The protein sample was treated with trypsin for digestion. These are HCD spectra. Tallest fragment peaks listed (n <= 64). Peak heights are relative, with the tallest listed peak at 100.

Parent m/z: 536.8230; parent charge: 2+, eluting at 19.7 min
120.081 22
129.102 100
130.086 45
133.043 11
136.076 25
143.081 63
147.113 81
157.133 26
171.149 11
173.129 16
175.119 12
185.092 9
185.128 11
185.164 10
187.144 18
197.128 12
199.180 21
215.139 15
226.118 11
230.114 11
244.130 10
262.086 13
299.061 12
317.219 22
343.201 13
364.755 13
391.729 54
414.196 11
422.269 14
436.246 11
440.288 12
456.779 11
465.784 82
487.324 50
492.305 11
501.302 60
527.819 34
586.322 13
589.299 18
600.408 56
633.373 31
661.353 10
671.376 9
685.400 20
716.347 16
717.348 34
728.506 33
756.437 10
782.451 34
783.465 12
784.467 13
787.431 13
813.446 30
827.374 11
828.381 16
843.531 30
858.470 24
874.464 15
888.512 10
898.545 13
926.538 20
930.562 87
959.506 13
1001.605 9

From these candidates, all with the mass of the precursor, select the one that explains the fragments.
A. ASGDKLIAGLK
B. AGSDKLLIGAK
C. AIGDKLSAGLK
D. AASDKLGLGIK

Choice D, AASDKLGLGIK.

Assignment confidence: firm
Fragment ions:
y1-H2O 129.102
y1-NH3 130.086
b2 143.081
y1 147.113
b3 230.114
int DK 244.130
y3 317.219
y7²⁺ 364.755
y8²⁺ 422.269
y9-H2O²⁺ 456.779
y9²⁺ 465.784
y5 487.324
y10²⁺ 501.302
parent-H2O²⁺ 527.819
b6 586.322
y6 600.408
y7 728.506
b9 813.446
y8 843.531
b10 926.538
y9 930.562
y10 1001.605